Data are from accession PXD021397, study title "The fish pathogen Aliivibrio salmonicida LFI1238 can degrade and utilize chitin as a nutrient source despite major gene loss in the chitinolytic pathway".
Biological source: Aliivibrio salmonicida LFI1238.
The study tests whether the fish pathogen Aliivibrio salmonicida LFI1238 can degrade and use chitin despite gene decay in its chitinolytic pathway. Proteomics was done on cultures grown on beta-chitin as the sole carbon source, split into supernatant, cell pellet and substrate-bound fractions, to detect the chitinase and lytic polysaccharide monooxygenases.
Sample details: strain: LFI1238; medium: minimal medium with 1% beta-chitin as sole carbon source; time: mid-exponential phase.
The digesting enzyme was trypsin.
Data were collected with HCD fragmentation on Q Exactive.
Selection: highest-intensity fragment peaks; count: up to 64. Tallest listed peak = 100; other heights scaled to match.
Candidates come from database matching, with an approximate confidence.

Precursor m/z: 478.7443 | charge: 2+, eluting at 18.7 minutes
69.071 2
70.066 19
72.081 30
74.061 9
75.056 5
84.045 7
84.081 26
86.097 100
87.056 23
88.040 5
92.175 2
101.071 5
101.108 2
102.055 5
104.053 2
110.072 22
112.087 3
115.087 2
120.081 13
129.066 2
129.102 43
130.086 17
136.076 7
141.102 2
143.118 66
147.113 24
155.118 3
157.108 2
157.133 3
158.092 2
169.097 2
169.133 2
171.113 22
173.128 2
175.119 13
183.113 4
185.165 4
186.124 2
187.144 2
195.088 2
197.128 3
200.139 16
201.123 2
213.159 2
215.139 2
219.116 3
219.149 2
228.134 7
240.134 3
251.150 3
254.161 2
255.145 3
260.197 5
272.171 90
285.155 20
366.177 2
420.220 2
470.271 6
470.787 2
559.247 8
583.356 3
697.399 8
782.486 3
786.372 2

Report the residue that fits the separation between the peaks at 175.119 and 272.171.
The match is proline (P): gap 97.052, residue mass 97.053.

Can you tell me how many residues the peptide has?
It contains 9 residues.

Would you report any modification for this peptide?
No modifications to list.

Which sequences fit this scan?
GINLGDDPR - very high

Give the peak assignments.
y1 175.119
y2 272.171
y5 559.247
y7 786.372
b2 171.113
b3 285.155
y1-H2O 157.108
y1-NH3 158.092
y2-H2O 254.161
y2-NH3 255.145
a2 143.118
IN-CO internal 200.139
IN internal 228.134
immonium P 70.066
immonium L/I 86.097
immonium N 87.056
immonium D 88.040
immonium R-NH3 112.087

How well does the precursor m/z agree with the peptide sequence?
Since the calculated m/z is 478.7434, the error works out to +1.8 ppm.

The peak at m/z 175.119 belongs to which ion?
You are looking at y1 at m/z 175.119, which corresponds to the last residue (R), charge 1+.

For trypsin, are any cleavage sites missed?
No missed sites.